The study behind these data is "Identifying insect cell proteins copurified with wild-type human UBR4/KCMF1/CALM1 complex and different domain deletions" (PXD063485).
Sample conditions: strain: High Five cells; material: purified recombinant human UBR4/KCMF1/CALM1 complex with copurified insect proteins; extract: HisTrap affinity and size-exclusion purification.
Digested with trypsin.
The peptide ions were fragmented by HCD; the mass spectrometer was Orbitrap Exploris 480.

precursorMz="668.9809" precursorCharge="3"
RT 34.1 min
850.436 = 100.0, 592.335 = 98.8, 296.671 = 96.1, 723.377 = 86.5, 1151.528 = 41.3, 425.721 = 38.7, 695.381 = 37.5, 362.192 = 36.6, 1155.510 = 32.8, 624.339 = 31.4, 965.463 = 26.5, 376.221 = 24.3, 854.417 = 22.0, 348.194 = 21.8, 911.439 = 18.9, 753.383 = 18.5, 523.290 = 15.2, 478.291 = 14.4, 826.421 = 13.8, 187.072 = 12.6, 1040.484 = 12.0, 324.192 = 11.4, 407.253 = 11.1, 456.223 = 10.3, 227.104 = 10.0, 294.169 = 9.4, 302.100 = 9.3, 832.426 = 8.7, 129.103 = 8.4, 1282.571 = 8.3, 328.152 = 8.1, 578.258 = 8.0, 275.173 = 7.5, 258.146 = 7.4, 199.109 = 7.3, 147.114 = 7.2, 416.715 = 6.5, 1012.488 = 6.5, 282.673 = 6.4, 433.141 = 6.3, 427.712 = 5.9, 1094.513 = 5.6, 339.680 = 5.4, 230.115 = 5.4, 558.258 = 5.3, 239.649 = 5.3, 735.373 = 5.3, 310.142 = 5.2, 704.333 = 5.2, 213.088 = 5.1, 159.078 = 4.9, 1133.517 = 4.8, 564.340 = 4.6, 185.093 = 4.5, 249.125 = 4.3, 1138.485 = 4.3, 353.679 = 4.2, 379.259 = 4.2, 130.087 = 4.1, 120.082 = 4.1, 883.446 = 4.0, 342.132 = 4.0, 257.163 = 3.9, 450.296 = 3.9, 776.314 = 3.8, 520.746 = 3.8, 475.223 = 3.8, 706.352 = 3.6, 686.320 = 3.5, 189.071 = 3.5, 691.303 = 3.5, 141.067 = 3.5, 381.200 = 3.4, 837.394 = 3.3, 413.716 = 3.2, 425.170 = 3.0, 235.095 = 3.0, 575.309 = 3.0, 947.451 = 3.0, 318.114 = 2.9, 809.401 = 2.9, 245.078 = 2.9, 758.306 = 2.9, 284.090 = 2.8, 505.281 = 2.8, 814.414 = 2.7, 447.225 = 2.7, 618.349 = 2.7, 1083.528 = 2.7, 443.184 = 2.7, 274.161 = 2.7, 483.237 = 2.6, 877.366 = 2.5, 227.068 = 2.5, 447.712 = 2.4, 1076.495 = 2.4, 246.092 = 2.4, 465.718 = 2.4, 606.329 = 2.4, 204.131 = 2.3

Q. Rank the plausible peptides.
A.
1. RHLANMMGEDPETFTQK 99%

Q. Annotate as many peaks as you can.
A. {"y1": 147.114, "y2": 275.173, "y3": 376.221, "y4": 523.290, "y5": 624.339, "y6": 753.383, "y7": 850.436, "y7^2": 425.721, "y8": 965.463, "y8^2": 483.237, "y9": 1094.513, "y10": 1151.528, "y11": 1282.571, "b2": 294.169, "b3": 407.253, "b3^2": 204.131, "b4": 478.291, "b4^2": 239.649, "b5": 592.335, "b5^2": 296.671, "b6": 723.377, "b6^2": 362.192, "b7": 854.417, "b7^2": 427.712, "b8": 911.439, "b8^2": 456.223, "b9": 1040.484, "b9^2": 520.746, "b10": 1155.510, "b10^2": 578.258, "b12^2": 691.303, "y1-H2O": 129.103, "y1-NH3": 130.087, "y2-H2O": 257.163, "y2-NH3": 258.146, "y4-H2O": 505.281, "y5-H2O": 606.329, "y6-H2O": 735.373, "y7-H2O": 832.426, "y7-H2O^2": 416.715, "y8-H2O": 947.451, "y9-H2O": 1076.495, "y10-H2O": 1133.517, "b5-NH3": 575.309, "b6-NH3": 706.352, "b6-NH3^2": 353.679, "b7-NH3": 837.394, "b8-NH3^2": 447.712, "b10-NH3": 1138.485, "a3": 379.259, "a4": 450.296, "a5": 564.340, "a6": 695.381, "a7": 826.421, "a8": 883.446, "a9": 1012.488, "GE-CO internal": 159.078, "DP-CO internal": 185.093, "GE internal": 187.072, "MG internal": 189.071, "PE-CO internal": 199.109, "DP internal": 213.088, "ED-H2O internal": 227.068, "PE internal": 227.104, "TQ internal": 230.115, "ED internal": 245.078, "NM internal": 246.092, "TF internal": 249.125, "GED-H2O internal": 284.090, "GED internal": 302.100, "PET-H2O internal": 310.142, "MGE internal": 318.114, "PET internal": 328.152, "EDP internal": 342.132, "MGED internal": 433.141, "DPET internal": 443.184, "PETF internal": 475.223, "PETFTQ internal": 704.333, "immonium F": 120.082}

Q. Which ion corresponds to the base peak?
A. That's y7 at m/z 850.436, in other words the last 7 residues (PETFTQK), charge 1+.

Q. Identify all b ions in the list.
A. b2, b3, b4, b5, b6, b7, b8, b9, b10 and b12.

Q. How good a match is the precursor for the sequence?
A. m/z calculated: 668.9804. Resulting error: +0.8 ppm.

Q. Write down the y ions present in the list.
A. y1, y2, y3, y4, y5, y6, y7, y8, y9, y10 and y11.